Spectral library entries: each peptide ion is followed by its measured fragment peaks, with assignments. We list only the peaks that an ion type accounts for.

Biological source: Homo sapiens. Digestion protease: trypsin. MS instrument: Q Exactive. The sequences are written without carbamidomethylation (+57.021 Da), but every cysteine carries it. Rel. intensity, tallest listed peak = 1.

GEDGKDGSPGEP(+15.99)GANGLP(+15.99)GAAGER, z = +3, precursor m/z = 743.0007
102.055/0.05 immonium E
127.087/0.02 int PG-CO
143.082/0.11 int AA
155.082/0.07 int PG
158.093/0.01 y1-NH3+
159.077/0.09 a2+
171.077/0.27 int P(+15.99)G
172.072/0.04 int NG
175.119/0.14 y1+
186.087/0.02 int AN
186.124/0.03 int GK
187.072/0.11 b2+
242.114/0.19 int GSP
243.108/0.02 int GAN
284.125/0.09 int PGE
285.156/0.04 int NGL
302.098/0.02 b3+
313.151/0.04 int P(+15.99)GAA
337.167/0.18 y7++
356.157/0.09 int P(+15.99)GAN
361.183/0.03 y3+
413.179/0.09 int P(+15.99)GANG
432.220/0.05 y4+
499.215/0.03 int P(+15.99)GAAGE
503.258/0.05 y5+
526.262/0.04 int P(+15.99)GANGL
560.278/0.10 y6+
584.230/0.02 b6-H2O+
599.795/0.07 y13++
656.302/0.06 y7-NH3+
673.327/1.00 y7+
728.284/0.04 b8-H2O+
746.294/0.06 b8+
786.409/0.06 y8+
843.431/0.13 y9+
957.477/0.13 y10+
1011.398/0.05 b11-H2O+
1028.508/0.02 y11+
1029.408/0.08 b11+
1029.516/0.03 y11+ isotope
1085.532/0.04 y12+
1181.558/0.03 y13-NH3+
1198.583/0.11 y13+
Conf.: 90%

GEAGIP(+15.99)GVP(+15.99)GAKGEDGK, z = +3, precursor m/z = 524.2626
102.055/0.24 immonium E
129.102/0.42 y1-H2O+
130.086/0.07 y1-NH3+
147.113/0.11 y1+
159.076/0.76 a2+
186.124/0.05 y2-H2O+
187.071/0.86 b2+
204.134/0.35 y2+
240.097/0.05 b3-H2O+
242.113/0.15 int P(+15.99)GA
242.150/0.30 int AGI
258.108/0.19 b3+
270.144/0.46 int P(+15.99)GV
287.134/0.07 a4+
315.130/0.21 b4+
319.161/0.09 y3+
370.208/0.18 int P(+15.99)GAK
383.192/0.07 int P(+15.99)GVP(+15.99)
428.711/0.05 y9-H2O++
430.193/0.06 y4-H2O+
437.717/0.51 y9++
505.224/0.28 y5+
556.271/0.10 int P(+15.99)GAKGE
572.286/0.17 y12++
633.322/0.09 y6+
761.380/0.10 y8+
856.416/0.17 y9-H2O+
874.426/1.00 y9+
1030.512/0.06 y11+
1143.561/0.08 y12+
Conf.: 90%